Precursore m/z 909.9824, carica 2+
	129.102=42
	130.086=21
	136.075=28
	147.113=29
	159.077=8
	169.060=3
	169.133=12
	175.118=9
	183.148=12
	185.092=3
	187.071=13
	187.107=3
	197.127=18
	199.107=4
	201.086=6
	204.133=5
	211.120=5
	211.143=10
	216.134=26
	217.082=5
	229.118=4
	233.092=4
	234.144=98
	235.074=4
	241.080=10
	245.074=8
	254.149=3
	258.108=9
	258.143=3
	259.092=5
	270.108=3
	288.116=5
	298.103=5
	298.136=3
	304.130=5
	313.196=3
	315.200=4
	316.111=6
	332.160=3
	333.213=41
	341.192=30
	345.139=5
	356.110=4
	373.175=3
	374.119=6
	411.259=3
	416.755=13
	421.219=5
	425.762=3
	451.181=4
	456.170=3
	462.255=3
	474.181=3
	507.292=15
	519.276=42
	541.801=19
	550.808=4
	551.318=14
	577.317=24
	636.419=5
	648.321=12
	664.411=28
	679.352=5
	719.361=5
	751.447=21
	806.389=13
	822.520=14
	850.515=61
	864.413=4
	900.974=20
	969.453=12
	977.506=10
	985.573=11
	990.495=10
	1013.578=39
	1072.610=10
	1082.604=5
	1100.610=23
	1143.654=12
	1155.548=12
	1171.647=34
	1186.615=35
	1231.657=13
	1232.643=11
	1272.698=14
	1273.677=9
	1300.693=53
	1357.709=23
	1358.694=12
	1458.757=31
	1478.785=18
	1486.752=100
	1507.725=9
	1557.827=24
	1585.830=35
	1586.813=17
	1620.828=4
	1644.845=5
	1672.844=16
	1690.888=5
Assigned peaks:
y1+	147.11
y2+	234.14
y3+	333.21
y4+	462.26
y5+	519.28
y6+	648.32
y7+	719.36
y8+	806.39
y9+	969.45
y11+	1155.55
y14+	1478.79
b2+	185.09
b3+	341.19
b6+	664.41
b7+	751.45
b8+	850.52
b8++	425.76
b9+	1013.58
b9++	507.29
b10+	1100.61
b10++	550.81
b11+	1171.65
b12+	1300.69
b13+	1357.71
b13++	679.35
b14+	1486.75
b15+	1585.83
b16+	1672.84
y1-H2O+	129.10
y1-NH3+	130.09
y2-H2O+	216.13
y3-H2O+	315.20
b4-NH3+	421.22
b8-H2O++	416.76
b10-H2O+	1082.60
b10-H2O++	541.80
b11-H2O++	577.32
a3+	313.20
a6+	636.42
a8+	822.52
a10+	1072.61
a11+	1143.65
a12+	1272.70
a14+	1458.76
a15+	1557.83
precursor-H2O++	900.97
internal-SA	159.08
internal-EG-H2O	169.06
internal-PL-CO	183.15
internal-EG	187.07
internal-SV	187.11
internal-AE	201.09
internal-PL	211.14
internal-EV	229.12
internal-AEG	258.11
internal-SAE-H2O	270.11
internal-SAE	288.12
internal-EGE-H2O	298.10
internal-EGE	316.11
internal-SAEG	345.14
internal-PLIS	411.26
internal-YSAE	451.18
Y immonium	136.08
Best hit: (ac)-AARPLISVYSAEGEVSK
Est. probability: 99%
Alternative assignments: nothing close
Molecular formula: C80H131N21O27 | Monoisotopic mass: 1817.9523 Da | Intensity explained: 80% | Cleavages seen: 13 of 16 | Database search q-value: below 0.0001 | From protein: Large ribosomal subunit protein uL4 C-terminal domain-containing protein (PANT1444_LOCUS7470, A0A7S0EDW9)

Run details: The analysed material came from Phaeocystis antarctica. Protein cleavage by trypsin. Acquisition instrument: Q Exactive.